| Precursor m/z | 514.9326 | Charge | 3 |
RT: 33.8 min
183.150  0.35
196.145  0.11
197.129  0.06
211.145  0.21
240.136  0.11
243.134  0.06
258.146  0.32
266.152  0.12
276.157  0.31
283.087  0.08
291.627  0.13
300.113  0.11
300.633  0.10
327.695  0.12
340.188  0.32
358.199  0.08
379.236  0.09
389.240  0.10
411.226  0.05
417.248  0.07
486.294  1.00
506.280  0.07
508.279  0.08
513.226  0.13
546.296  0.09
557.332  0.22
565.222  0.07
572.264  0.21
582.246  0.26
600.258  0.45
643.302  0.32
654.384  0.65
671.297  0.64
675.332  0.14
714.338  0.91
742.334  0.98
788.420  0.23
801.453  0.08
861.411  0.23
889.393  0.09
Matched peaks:
| m/z | ion |
|---|---|
| 276.157 | y2+ |
| 389.240 | y3+ |
| 486.294 | y4+ |
| 557.332 | y5+ |
| 654.384 | y6+ |
| 327.695 | y6++ |
| 801.453 | y7+ |
| 300.113 | b2+ |
| 513.226 | b4+ |
| 600.258 | b5+ |
| 300.633 | b5++ |
| 671.297 | b6+ |
| 742.334 | b7+ |
| 258.146 | y2-H2O+ |
| 283.087 | b2-NH3+ |
| 582.246 | b5-H2O+ |
| 291.627 | b5-H2O++ |
| 572.264 | a5+ |
| 643.302 | a6+ |
| 714.338 | a7+ |
| 183.150 | int(PI-CO) |
| 211.145 | int(PI) |
| 243.134 | int(IE) |
| 266.152 | int(PAP) |
| 340.188 | int(PIE) |
| 379.236 | int(PAPI) |
| 411.226 | int(APIE) |
| 508.279 | int(PAPIE) |
First choice: C[Pyro-carbamidomethyl]RVNSAAFPAPIEK - 75%; alternatively something unlisted - 25%

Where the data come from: Organism(s): Homo sapiens. The study asks which proteins interact with endogenous CDIN1, a protein mutated in congenital dyserythropoietic anaemia type I, in an erythroid cell line. It also characterises the CDIN1–Codanin-1 complex as an RNA nuclease. Affinity purification mass spectrometry used HUDEP-2 cells with endogenously 3xFLAG-tagged CDIN1, compared against untagged wild-type cells. Sample conditions: strain: HUDEP-2. The protein sample was treated with trypsin for digestion. Instrument: Q Exactive; fragmentation: HCD.